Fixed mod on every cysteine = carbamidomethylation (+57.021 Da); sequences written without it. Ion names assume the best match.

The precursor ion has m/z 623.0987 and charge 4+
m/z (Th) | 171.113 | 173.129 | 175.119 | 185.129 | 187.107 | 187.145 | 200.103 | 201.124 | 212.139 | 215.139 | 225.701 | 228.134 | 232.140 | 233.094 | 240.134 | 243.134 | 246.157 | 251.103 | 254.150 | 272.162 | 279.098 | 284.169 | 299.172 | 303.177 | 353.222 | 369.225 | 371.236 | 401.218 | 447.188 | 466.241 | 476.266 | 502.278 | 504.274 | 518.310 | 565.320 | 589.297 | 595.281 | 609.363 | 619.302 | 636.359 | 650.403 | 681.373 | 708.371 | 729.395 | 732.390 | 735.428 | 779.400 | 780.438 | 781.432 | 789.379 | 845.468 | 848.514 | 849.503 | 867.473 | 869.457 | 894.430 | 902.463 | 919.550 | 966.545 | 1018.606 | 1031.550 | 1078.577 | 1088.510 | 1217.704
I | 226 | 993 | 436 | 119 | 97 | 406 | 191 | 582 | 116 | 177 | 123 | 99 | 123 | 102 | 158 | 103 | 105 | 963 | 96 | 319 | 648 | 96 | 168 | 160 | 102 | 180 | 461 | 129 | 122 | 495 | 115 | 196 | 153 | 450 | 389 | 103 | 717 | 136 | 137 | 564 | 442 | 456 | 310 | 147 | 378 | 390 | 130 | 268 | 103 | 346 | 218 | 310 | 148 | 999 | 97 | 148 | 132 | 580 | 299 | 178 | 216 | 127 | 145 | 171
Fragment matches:
m/z 175.119: y1 +R
m/z 565.320: y5
m/z 636.359: y6 +A
m/z 735.428: y7 +V
m/z 848.514: y8 +L
m/z 919.550: y9 +A
m/z 1018.606: y10 +V
m/z 1217.704: y12 +AQ
m/z 609.363: y12(2+)
m/z 201.124: b2 +TV
m/z 272.162: b3 +A
m/z 371.236: b4 +V
m/z 254.150: b3-H2O
m/z 353.222: b4-H2O
m/z 173.129: a2
m/z 228.134: internal-VAG
m/z 299.172: internal-QGI
Proposed sequence: TVAVVGTGTMGQGIAQVALVAGHPVR
Confidence in the match: 90%
Elemental formula: C108H185N33O32S
Theoretical neutral mass: 2488.3584 Da
Precursor mass error: +2.9 ppm
Bonds covered: 11 of 25
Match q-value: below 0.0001

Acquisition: The sample under study is from Streptomyces peucetius subsp. caesius. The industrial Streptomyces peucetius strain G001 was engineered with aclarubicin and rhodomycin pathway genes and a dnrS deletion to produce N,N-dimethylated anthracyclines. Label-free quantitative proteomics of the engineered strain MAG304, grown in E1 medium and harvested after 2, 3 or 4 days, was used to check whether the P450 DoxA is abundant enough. Enzymatic digestion was performed using trypsin. MS/MS on Q Exactive HF, fragmentation by HCD.